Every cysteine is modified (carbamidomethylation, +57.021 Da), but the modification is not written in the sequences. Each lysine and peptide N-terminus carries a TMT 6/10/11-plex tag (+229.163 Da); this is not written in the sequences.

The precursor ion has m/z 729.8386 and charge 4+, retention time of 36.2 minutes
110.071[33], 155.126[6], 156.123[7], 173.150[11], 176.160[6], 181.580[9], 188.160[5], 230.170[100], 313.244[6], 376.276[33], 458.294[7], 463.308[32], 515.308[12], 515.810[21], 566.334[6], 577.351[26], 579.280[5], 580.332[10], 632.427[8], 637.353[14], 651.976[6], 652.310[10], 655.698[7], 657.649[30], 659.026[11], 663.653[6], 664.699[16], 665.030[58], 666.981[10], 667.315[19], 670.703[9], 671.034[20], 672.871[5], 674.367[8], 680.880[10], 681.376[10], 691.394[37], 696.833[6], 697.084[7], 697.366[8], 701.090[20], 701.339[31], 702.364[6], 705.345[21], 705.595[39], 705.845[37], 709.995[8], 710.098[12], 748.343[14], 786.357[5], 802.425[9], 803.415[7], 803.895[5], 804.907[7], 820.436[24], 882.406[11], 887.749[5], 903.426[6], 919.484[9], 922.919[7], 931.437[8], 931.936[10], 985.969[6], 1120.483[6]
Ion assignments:
376.276 y1 +K
463.308 y2 +S
577.351 y3 +N
691.394 y4 +N
820.436 y5 +E
1120.483 b7
803.895 b9(2+) +KE
579.280 b10(3+) +E
674.367 y4-NH3
802.425 y5-H2O
803.415 y5-NH3
931.437 b12-H3PO4(2+)
705.345 precursor-H3PO4(4+)
110.071 immonium H
230.170 cleaved tag
705.595 precursor-H3PO4(4+)+i
705.845 precursor-H3PO4(4+)+2i
931.936 b12-H3PO4(2+)+i
Putative peptide: NREGCCNKEES(ph)GHENNSK
Estimated confidence: secure
Mods: phosphorylation on S11 | Elemental formula: C104[13C]12H190N34[15N]3O44PS2 | Theoretical neutral mass: 2915.3260 Da | Protein: Uncharacterized protein (PF3D7_0318500, O77372) | Residues: 2559-2576 | Organism: Plasmodium falciparum

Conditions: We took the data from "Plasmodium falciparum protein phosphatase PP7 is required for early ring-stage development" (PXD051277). The sample originates from Plasmodium falciparum 3D7. Recorded for this sample: strain: 3D7 DiCre PP7-HA:loxP; material: schizonts (saponin-lysed parasite pellet); medium: RPMI 1640 with Albumax II in human erythrocytes; extract: SMOAC phosphopeptide enrichment, basic reversed-phase fractionation; tmt channels: vehicle (DMSO) vs rapamycin-induced PP7 disruption, 5 each; fraction: fraction 4. Proteolysis was carried out with trypsin. Precursors were fragmented using HCD; instrument: Orbitrap Eclipse.